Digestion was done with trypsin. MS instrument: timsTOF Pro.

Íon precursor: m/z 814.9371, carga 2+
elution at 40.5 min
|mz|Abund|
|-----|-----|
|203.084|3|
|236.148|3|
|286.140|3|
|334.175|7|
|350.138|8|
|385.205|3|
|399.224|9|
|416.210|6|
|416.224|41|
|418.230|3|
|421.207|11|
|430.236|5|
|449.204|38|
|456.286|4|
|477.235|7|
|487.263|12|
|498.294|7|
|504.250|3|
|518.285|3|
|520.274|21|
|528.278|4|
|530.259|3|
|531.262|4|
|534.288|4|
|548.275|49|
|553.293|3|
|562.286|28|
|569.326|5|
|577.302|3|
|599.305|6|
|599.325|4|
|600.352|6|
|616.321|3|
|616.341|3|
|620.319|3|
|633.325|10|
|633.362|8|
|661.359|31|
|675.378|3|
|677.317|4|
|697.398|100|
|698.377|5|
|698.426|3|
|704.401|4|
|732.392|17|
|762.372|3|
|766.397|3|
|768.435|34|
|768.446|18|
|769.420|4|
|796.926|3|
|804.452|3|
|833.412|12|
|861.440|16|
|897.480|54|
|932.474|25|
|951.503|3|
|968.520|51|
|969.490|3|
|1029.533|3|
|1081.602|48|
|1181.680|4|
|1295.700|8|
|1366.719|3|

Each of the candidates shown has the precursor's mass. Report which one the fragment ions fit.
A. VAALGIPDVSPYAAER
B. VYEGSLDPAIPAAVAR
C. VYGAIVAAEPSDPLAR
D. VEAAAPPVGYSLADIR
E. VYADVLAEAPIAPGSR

E, which is VYADVLAEAPIAPGSR. Matches (b and y ions) = 1 for A, 2 for B, 2 for C, 0 for D and 18 for E.

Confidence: very strong
Annotated peaks:
286.140: ADV internal
334.175: b3
350.138: YAD internal
399.224: ADVL internal
416.224: y4
421.207: a4
449.204: b4
487.263: y5
520.274: a5
530.259: b5-H2O
548.275: b5
600.352: y6
633.362: a6
661.359: b6
697.398: y7
704.401: a7
732.392: b7
768.435: y8
861.440: b8
897.480: y9
932.474: b9
951.503: y10-NH3
968.520: y10
1029.533: b10
1081.602: y11
1295.700: y13
1366.719: y14